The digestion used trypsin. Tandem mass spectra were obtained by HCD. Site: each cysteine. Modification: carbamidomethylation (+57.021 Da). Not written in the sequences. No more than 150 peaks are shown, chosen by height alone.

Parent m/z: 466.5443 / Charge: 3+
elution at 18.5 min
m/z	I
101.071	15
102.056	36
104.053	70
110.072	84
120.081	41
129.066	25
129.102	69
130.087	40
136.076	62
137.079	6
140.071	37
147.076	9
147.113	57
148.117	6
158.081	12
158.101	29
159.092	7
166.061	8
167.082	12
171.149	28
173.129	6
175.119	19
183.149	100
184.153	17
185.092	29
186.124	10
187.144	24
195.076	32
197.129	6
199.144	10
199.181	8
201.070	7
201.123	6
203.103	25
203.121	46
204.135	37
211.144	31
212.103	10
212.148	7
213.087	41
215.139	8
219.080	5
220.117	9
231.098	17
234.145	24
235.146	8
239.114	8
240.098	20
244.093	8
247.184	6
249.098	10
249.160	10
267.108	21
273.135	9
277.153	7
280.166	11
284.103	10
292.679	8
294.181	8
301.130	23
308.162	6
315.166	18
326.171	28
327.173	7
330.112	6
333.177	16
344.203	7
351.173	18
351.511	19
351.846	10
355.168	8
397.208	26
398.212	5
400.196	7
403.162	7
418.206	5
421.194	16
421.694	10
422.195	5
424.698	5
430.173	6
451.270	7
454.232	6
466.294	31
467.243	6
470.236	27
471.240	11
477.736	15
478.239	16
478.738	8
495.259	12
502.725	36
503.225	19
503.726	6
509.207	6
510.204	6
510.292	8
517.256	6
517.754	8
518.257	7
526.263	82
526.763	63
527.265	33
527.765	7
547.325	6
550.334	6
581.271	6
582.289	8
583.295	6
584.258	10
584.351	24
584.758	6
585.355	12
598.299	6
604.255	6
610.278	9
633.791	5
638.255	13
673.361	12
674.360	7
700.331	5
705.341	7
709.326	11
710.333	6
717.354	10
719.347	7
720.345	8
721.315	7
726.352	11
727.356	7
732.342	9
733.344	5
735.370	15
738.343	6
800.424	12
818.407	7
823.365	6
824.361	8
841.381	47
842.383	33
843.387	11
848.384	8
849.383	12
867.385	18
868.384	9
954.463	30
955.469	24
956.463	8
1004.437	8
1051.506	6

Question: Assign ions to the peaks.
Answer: 147.113 y1+ +K, 294.181 y2+ +F, 495.259 y5+ +GSG, 610.278 y6+ +D, 738.343 y7+ +Q, 867.385 y8+ +E, 1004.437 y9+ +H, 502.725 y9++, 584.258 y10++ +Y, 633.791 y11++ +V, 129.102 y1-H2O+, 130.087 y1-NH3+, 277.153 y2-NH3+, 721.315 y7-NH3+, 849.383 y8-H2O+, 203.121 a2+, 400.196 internal VYH, 430.173 internal YHE, 101.071 immonium Q, 102.056 immonium E, 104.053 immonium M, 110.072 immonium H, 120.081 immonium F, 136.076 immonium Y, 137.079 immonium Y isotope, 148.117 y1+ isotope, 503.225 y9++ isotope, 503.726 y9++ 2nd isotope, 584.758 y10++ isotope, 868.384 y8+ isotope

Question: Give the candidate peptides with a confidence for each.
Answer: MVYHEQDGSGFK
Reliability: 99%
Alternative assignments: none found